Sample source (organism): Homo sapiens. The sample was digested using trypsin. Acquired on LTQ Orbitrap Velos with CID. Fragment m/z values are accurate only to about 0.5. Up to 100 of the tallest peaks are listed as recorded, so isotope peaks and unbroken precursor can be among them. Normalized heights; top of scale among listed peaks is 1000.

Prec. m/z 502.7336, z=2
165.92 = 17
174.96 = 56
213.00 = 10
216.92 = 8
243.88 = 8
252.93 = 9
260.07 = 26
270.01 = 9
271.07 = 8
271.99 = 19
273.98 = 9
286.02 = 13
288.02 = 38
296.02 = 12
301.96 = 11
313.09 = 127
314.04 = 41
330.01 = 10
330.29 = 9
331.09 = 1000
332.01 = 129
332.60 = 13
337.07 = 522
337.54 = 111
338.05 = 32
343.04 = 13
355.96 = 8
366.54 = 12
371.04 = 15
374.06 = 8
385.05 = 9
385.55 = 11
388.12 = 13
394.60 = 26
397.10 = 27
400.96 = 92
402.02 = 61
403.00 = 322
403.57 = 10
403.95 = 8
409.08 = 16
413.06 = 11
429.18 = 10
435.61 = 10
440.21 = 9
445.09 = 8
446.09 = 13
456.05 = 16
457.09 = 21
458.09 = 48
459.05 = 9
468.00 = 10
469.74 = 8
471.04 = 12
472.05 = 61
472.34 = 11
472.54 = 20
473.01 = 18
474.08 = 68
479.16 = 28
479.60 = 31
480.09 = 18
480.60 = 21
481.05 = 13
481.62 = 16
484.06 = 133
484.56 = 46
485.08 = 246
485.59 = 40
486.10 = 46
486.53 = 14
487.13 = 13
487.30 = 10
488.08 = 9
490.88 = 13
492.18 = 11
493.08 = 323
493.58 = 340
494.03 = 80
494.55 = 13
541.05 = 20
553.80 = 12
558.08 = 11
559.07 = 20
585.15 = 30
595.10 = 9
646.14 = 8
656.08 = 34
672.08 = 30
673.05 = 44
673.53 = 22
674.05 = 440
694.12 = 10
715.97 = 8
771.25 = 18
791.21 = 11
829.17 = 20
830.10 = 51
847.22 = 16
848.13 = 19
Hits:
- DASGNLDKNA (long shot, 30%)
- another sequence or form (likely, 70%)
Observed mass: 1003.453 Da
Fragment assignments: 313.09 b4-H2O | 331.09 b4 | 337.54 y6++ | 493.58 precursor-H2O++ | 673.05 b7 | 674.05 y6